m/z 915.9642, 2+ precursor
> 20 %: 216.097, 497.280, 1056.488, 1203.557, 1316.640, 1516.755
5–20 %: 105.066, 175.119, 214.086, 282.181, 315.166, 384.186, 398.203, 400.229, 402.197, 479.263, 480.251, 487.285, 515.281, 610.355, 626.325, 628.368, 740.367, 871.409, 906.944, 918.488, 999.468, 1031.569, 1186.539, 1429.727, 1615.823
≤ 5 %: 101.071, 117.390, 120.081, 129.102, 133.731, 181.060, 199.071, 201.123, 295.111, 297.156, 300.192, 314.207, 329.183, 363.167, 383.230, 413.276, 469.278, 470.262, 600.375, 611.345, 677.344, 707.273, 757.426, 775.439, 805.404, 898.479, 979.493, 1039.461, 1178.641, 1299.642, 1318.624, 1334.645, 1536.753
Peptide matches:
1) SQVSLIFGQMNEPPGAR - 99%
Chemical formula: C79H127N23O25S | Theoretical neutral mass: 1829.9094 Da | Error: +2.4 ppm | Share of listed intensity explained: 85% | Backbone bonds with an ion: 13 of 16 | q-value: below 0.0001 | Precursor neutral mass: 1829.914 Da
Interpreted peaks: 101.071: immonium Q, 120.081: immonium F, 175.119: y1, 199.071: b2-17, 201.123: int. SL, 216.097: b2, 282.181: int. VSL-18, 297.156: b3-18, 300.192: int. VSL, 314.207: int. SLI, 315.166: b3, 384.186: b4-18, 400.229: y4, 402.197: b4, 413.276: int. VSLI, 480.251: y5-17, 487.285: a5, 497.280: y5, 515.281: b5, 600.375: a6, 610.355: b6-18, 611.345: b6-17, 626.325: y6, 628.368: b6, 740.367: y7, 757.426: b7-18, 775.439: b7, 871.409: y8, 999.468: y9, 1039.461: y10-17, 1056.488: y10, 1186.539: y11-17, 1203.557: y11, 1316.640: y12, 1334.645: b12, 1429.727: y13, 1516.755: y14, 1615.823: y15

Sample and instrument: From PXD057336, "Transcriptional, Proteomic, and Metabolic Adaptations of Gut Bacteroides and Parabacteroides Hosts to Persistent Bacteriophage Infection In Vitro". Digested with trypsin. Instrument used: Orbitrap Exploris 480. Fragmentation used: HCD.